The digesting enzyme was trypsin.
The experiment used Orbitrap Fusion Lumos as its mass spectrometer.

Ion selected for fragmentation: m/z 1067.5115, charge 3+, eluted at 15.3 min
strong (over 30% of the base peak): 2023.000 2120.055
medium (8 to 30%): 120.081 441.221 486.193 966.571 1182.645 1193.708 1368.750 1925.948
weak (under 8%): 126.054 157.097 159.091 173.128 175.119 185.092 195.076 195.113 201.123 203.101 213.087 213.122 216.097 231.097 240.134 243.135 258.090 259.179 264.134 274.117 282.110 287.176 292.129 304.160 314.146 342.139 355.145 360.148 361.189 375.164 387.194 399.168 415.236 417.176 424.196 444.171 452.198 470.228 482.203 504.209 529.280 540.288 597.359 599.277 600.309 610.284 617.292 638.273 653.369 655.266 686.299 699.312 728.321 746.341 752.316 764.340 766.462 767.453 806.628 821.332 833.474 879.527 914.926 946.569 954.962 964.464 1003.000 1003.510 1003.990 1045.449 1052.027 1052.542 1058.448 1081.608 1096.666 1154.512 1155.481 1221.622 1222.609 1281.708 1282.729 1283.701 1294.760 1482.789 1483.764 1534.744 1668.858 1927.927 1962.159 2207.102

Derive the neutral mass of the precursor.
3199.513 Da. Working: subtract the proton mass 1.00728 from the m/z, then multiply by 3.

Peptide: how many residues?
Peptide length = 28 residues.

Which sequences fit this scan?
ETFGSLEETSPPPC(+57.02)WNSVTDSLLLVHER [very high]

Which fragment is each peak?
120.081 immonium F, 157.097 int SP-CO, 159.091 immonium W, 173.128 int SL-CO, 175.119 y1, 185.092 int SP, 195.113 int PP, 201.123 int SL, 203.101 a2, 213.087 b2-H2O, 231.097 b2, 243.135 int LE, 258.090 int PC(+57.02), 274.117 int FGS-H2O, 292.129 int FGS, 304.160 y2, 355.145 int PPC(+57.02), 360.148 b3-H2O, 417.176 b4-H2O, 424.196 y3-NH3, 441.221 y3, 444.171 int PC(+57.02)W, 452.198 int PPPC(+57.02), 504.209 b5-H2O, 540.288 y4, 617.292 b6-H2O, 638.273 int PPPC(+57.02)W, 653.369 y5, 655.266 int PPC(+57.02)WN, 746.341 b7-H2O, 752.316 int PPPC(+57.02)WN, 764.340 b7, 766.462 y6, 879.527 y7, 954.962 y16-NH3²⁺, 966.571 y8, 1003.000 y17-H2O²⁺, 1003.510 y17-NH3²⁺, 1052.027 y18-NH3²⁺, 1081.608 y9, 1182.645 y10, 1281.708 y11, 1368.750 y12, 1482.789 y13, 1668.858 y14, 1925.948 y16, 2023.000 y17, 2120.055 y18, 2207.102 y19